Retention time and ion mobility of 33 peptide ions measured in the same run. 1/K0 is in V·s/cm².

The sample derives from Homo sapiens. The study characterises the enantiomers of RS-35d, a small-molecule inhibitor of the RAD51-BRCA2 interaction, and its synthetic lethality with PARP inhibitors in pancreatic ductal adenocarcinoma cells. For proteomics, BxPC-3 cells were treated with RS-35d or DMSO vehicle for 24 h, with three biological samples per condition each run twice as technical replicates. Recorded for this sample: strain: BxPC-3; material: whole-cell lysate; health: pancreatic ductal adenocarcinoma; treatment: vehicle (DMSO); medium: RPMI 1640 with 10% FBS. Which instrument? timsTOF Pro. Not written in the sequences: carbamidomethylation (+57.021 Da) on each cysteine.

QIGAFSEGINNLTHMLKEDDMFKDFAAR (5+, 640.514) RT 52.8 min; 1/K0 = 0.932
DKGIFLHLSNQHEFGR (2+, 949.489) RT 28.9 min; 1/K0 = 1.144
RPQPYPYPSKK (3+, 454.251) RT 11.4 min; 1/K0 = 0.760
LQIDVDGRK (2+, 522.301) RT 19.6 min; 1/K0 = 0.861
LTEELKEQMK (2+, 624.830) RT 19.5 min; 1/K0 = 0.951
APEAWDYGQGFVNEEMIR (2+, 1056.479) RT 44.9 min; 1/K0 = 1.168
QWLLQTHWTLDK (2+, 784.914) RT 40.9 min; 1/K0 = 1.081
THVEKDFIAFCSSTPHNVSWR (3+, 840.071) RT 31.6 min; 1/K0 = 1.056
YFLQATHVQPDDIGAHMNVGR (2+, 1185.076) RT 34.3 min; 1/K0 = 1.272
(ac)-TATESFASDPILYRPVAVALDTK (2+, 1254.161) RT 46.8 min; 1/K0 = 1.316
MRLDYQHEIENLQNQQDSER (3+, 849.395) RT 31.5 min; 1/K0 = 0.934
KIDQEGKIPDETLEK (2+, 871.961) RT 21.0 min; 1/K0 = 1.082
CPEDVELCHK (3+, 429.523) RT 16.8 min; 1/K0 = 0.746
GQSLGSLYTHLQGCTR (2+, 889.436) RT 30.7 min; 1/K0 = 1.152
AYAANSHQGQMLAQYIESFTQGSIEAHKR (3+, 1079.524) RT 43.0 min; 1/K0 = 1.230
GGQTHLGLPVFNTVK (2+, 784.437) RT 35.1 min; 1/K0 = 1.058
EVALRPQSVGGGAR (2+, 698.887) RT 19.4 min; 1/K0 = 0.960
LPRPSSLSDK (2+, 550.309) RT 17.4 min; 1/K0 = 0.868
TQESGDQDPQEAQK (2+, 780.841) RT 11.3 min; 1/K0 = 0.993
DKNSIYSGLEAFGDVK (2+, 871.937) RT 40.1 min; 1/K0 = 1.100
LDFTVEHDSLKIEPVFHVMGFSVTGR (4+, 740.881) RT 48.6 min; 1/K0 = 1.020
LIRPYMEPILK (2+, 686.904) RT 33.9 min; 1/K0 = 0.998
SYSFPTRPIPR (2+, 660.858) RT 26.3 min; 1/K0 = 0.959
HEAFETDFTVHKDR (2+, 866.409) RT 17.2 min; 1/K0 = 1.113
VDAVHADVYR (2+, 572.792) RT 19.0 min; 1/K0 = 0.919
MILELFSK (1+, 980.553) RT 44.2 min; 1/K0 = 1.234
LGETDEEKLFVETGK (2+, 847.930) RT 31.3 min; 1/K0 = 1.083
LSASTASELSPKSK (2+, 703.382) RT 29.2 min; 1/K0 = 1.029
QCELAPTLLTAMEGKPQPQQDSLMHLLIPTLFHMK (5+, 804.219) RT 57.5 min; 1/K0 = 1.014
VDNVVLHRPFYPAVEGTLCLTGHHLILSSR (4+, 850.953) RT 41.2 min; 1/K0 = 1.104
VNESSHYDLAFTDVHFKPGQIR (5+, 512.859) RT 33.8 min; 1/K0 = 0.834
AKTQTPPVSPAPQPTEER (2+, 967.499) RT 18.7 min; 1/K0 = 1.116
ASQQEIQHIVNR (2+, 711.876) RT 20.2 min; 1/K0 = 1.002